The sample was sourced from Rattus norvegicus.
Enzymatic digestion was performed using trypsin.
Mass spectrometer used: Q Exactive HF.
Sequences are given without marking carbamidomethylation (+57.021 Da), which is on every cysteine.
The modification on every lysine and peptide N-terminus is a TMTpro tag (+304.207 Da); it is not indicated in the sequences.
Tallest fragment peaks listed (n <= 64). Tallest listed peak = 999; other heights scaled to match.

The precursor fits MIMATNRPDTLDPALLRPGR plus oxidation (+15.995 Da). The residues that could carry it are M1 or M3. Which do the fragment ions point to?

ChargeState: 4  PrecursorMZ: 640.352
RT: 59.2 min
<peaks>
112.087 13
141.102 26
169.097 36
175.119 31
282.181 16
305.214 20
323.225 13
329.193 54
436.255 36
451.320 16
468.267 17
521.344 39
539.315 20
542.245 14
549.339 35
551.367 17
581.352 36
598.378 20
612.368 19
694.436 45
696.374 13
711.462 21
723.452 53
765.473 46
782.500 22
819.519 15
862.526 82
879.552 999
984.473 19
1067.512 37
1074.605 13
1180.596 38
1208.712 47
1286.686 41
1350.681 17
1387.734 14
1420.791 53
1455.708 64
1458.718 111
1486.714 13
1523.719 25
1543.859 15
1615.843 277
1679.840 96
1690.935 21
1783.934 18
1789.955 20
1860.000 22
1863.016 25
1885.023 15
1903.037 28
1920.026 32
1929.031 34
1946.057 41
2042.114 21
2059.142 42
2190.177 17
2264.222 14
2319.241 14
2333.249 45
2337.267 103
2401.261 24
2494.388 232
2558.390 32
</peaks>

A fit to b1 at 436.255 and b2 at 549.339 is obtained with M3 and not with M1. The modification is placed on M3, which gives MIM[+15.9949]ATNRPDTLDPALLRPGR.

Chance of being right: 99%
Peak labels:
175.119: y1
329.193: y3
598.378: y5
711.462: y6
782.500: y7
879.552: y8
1208.712: y11
1420.791: y13
1690.935: y15
1863.016: y17
436.255: b1
549.339: b2
696.374: b3
1350.681: b9
1679.840: b12
468.267: y4-17
581.352: y5-17
694.436: y6-17
765.473: y7-17
862.526: y8-17
1946.057: y18-64
2059.142: y19-64
1074.605: b7-64
1286.686: b9-64
1387.734: b10-64
1615.843: b12-64
1783.934: b14-64
521.344: a2
2558.390: p
141.102: internal-PA-28
169.097: internal-PA
282.181: internal-PAL
542.245: internal-PDTLD
551.367: internal-PALLR
112.087: immonium R-17
305.214: tag ion